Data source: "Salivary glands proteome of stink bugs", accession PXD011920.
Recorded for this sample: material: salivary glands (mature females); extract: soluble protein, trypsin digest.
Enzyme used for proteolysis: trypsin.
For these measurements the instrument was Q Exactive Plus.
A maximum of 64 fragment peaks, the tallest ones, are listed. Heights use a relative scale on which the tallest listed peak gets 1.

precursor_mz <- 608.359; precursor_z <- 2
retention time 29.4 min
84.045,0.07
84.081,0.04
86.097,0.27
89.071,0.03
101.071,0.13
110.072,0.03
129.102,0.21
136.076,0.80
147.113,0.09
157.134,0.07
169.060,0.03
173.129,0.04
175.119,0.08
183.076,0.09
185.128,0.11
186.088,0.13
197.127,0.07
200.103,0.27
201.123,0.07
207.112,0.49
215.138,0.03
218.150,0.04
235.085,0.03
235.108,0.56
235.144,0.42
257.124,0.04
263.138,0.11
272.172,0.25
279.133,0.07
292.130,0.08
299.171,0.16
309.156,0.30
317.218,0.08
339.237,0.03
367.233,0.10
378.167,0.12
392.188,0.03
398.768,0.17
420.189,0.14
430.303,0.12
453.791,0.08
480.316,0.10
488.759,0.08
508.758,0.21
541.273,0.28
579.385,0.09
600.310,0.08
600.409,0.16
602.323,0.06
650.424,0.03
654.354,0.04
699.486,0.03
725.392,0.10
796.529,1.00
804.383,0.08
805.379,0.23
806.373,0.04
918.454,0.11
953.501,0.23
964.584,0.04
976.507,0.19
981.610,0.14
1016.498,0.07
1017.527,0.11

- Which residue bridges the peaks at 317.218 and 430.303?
  gap=113.085; residue=leucine or isoleucine (L/I); residue mass=113.084

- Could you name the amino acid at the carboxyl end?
  The residue is lysine (K).

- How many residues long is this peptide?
  The peptide is 12 residues long.

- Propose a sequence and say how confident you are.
  YAGQPVGIIVAK (almost certain)

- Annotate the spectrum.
  147.113 [y1], 218.150 [y2], 317.218 [y3], 430.303 [y4], 600.409 [y6], 796.529 [y8], 398.768 [y8^2], 981.610 [y10], 235.108 [b2], 292.130 [b3], 420.189 [b4], 129.102 [y1-18], 201.123 [y2-17], 964.584 [y10-17], 207.112 [a2], 186.088 [internal-GQ], 197.127 [internal-PV], 257.124 [internal-AGQ], 367.233 [internal-PVGI], 480.316 [internal-PVGII], 579.385 [internal-PVGIIV], 84.045 [imm Q-17], 84.081 [imm K-17], 86.097 [imm L/I], 101.071 [imm Q], 136.076 [imm Y]